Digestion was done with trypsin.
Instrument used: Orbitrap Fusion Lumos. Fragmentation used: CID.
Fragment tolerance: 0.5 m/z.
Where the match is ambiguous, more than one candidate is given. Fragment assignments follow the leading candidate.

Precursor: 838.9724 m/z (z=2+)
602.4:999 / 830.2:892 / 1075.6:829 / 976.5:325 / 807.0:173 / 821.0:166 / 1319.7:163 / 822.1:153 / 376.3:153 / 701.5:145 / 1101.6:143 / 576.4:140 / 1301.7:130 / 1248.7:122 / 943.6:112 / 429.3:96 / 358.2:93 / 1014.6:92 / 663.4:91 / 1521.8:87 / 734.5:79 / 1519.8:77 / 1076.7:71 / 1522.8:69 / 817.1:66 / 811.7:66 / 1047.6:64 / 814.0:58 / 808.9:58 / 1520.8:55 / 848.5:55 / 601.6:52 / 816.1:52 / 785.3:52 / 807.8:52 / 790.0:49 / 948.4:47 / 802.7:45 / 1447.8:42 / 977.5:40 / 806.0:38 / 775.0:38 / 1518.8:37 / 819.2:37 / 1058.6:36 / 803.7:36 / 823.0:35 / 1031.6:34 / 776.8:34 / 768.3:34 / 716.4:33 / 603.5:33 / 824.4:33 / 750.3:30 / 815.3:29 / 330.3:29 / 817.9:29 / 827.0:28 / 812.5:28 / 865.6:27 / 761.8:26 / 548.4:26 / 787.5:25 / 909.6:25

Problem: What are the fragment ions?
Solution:
m/z 376.3: y1 +K(tmt)
m/z 602.4: y3 +PE
m/z 701.5: y4 +V
m/z 943.6: y6 +NQ
m/z 1014.6: y7 +A
m/z 1101.6: y8 +S
m/z 1248.7: y9 +F
m/z 1319.7: y10 +A
m/z 358.2: b1 +(tmt)-Q
m/z 429.3: b2 +A
m/z 576.4: b3 +F
m/z 663.4: b4 +S
m/z 734.5: b5 +A
m/z 848.5: b6 +N
m/z 976.5: b7 +Q
m/z 1075.6: b8 +V
m/z 1301.7: b10 +PE
m/z 716.4: b5-H2O
m/z 1058.6: b8-NH3
m/z 330.3: a1
m/z 548.4: a3
m/z 1047.6: a8
m/z 830.2: precursor-H2O++
m/z 603.5: y3 isotope
m/z 977.5: b7 isotope
m/z 1076.7: b8 isotope

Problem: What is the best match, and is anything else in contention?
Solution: (tmt)-QAFSANQVPEK(tmt), firm

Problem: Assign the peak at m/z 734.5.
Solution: m/z 734.5 is assigned as b5, that is, the first 5 residues (QAFSA), charge 1+.

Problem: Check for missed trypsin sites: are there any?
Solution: No missed sites.

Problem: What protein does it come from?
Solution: All-trans-retinol 13,14-reductase (RETSAT, Q6NUM9), residues 57 to 67.

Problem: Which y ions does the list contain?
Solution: y1, y3, y4, y6, y7, y8, y9 and y10.